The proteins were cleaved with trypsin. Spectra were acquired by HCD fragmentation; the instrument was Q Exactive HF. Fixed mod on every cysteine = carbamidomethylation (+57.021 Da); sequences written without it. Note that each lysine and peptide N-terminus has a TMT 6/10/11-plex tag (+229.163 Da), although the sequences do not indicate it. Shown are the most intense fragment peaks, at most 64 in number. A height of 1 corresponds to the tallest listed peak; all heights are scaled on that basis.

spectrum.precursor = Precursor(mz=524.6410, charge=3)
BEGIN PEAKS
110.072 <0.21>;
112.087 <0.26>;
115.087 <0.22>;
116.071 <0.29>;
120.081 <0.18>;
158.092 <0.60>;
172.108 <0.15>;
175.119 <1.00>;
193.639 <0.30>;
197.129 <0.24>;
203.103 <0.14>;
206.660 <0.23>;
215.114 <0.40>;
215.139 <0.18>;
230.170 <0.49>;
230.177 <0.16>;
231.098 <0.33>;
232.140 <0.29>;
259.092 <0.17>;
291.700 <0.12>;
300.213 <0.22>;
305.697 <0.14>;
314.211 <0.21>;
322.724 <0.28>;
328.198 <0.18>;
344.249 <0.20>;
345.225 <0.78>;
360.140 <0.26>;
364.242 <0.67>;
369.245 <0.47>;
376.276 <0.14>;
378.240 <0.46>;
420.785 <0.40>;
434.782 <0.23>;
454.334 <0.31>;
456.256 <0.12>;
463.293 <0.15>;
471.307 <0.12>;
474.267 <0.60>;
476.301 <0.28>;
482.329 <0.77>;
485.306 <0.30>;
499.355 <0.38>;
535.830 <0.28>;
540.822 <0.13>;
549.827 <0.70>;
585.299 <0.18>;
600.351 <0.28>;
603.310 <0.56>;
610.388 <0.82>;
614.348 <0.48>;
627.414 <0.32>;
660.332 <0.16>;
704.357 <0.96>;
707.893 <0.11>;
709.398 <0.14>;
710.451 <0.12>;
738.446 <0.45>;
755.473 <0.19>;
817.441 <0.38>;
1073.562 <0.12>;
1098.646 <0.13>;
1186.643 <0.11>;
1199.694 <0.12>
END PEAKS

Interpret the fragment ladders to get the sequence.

Converting the precursor at m/z 524.6410 (3+) to neutral mass gives 1570.901 Da.

Series: y; read from: C-terminus; start: water plus a proton (19.018):
y1 175.119: +156.101 = R
y2 232.140: +57.021 = G
y3 345.225: +113.085 = L/I
y4 474.267: +129.042 = E
y5 603.310: +129.043 = E
y6 704.357: +101.047 = T
y7 817.441: +113.084 = L/I
y9 1073.562: +256.121 = a mass that would fit Q + Q
y10 1186.643: +113.081 = L/I
Remaining mass between the last y ion and MH+: 385.27 = R with the terminal +229.16

b series (read from the N-terminus; start 1.007, a proton):
b2 499.355: +498.348 = a gap that could be L/I + R, after taking off the terminal +229.16
b3 627.414: +128.059 = Q
b4 755.473: +128.059 = Q
b? 1098.646: +343.173 = a gap, not read here

The peptide that matches is RIQQLTEEIGR, with a calculated mass of 1570.899 Da. The mass differences alone cannot distinguish L from I.

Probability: 99%
Fragment assignments:
m/z 112.087: immonium R-NH3
m/z 158.092: y1-NH3
m/z 175.119: y1
m/z 193.639: b1^2
m/z 197.129: int(LT-H2O)
m/z 203.103: int(TE-CO)
m/z 215.114: y2-NH3
m/z 215.139: int(LT)
m/z 230.170: cleaved tag
m/z 231.098: int(TE)
m/z 232.140: y2
m/z 259.092: int(EE)
m/z 305.697: b3-NH3^2
m/z 314.211: b3^2
m/z 328.198: y3-NH3
m/z 345.225: y3
m/z 360.140: int(TEE)
m/z 378.240: b4^2
m/z 434.782: b5^2
m/z 456.256: y4-H2O
m/z 474.267: y4
m/z 476.301: b6-H2O^2
m/z 482.329: b2-NH3
m/z 485.306: b6^2
m/z 499.355: b2
m/z 540.822: b7-H2O^2
m/z 549.827: b7^2
m/z 585.299: y5-H2O
m/z 603.310: y5
m/z 610.388: b3-NH3
m/z 614.348: b8^2
m/z 627.414: b3
m/z 704.357: y6
m/z 738.446: b4-NH3
m/z 755.473: b4
m/z 817.441: y7
m/z 1073.562: y9
m/z 1098.646: b7
m/z 1186.643: y10